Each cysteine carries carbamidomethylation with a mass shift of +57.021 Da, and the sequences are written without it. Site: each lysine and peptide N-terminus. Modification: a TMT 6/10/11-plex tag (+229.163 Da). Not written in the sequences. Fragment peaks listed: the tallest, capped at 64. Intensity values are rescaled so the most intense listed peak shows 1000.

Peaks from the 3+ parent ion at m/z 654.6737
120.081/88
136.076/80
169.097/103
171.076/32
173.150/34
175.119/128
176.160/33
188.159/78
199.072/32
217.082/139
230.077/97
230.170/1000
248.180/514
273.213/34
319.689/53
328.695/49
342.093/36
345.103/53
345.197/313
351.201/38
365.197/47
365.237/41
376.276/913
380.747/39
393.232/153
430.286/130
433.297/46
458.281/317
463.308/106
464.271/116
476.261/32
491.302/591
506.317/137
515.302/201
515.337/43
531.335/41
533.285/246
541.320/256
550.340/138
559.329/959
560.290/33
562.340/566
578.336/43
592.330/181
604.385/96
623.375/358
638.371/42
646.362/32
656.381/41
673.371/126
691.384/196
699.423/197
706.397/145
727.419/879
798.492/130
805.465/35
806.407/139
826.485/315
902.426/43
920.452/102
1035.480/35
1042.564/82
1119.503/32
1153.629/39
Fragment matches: y1 = 376.276, y2 = 491.302, y3 = 562.340, y4 = 691.384, y5 = 806.407, y6 = 920.452, y7 = 1035.480, b1 = 345.197, b2 = 458.281, b3 = 559.329, b4 = 656.381, b5 = 727.419, b6 = 826.485, b8 = 1042.564, y4-H2O = 673.371, y8-NH3 = 1119.503, b3-H2O = 541.320, b4-H2O = 638.371, a2 = 430.286, a3 = 531.335, a5 = 699.423, a6 = 798.492, PA internal = 169.097, TD-H2O internal = 199.072, TD internal = 217.082, DN internal = 230.077, DND internal = 345.103, tag ion = 230.170
Sequence: DLTPAVTDNDEADK, probability 0.99
Modifications: only the fixed ones
Monoisotopic mass: 1960.9995 Da
Precursor mass error: -0.1 ppm
Matched intensity: 69%
Backbone bonds with an ion: 13 of 13
Species: Homo sapiens
Observed mass: 1960.999 Da
Order not fixed by the main ion series: none

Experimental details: In terms of species, the sample is from Homo sapiens. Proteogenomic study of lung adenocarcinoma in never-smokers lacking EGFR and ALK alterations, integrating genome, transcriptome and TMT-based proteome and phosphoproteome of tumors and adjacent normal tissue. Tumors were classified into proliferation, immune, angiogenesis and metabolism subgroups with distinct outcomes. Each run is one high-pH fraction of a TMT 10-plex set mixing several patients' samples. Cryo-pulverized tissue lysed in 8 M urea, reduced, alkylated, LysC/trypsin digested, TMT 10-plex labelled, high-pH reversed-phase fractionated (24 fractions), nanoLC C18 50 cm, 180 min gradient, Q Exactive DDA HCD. Sample conditions: material: lung tissue; clinical group: never-smoker lung adenocarcinoma without EGFR or ALK alteration; extract: tryptic peptides, high-pH reversed-phase fraction, global proteome; fraction: 12. Protein digestion was performed with trypsin. Mass spectrometer Q Exactive, fragmentation HCD.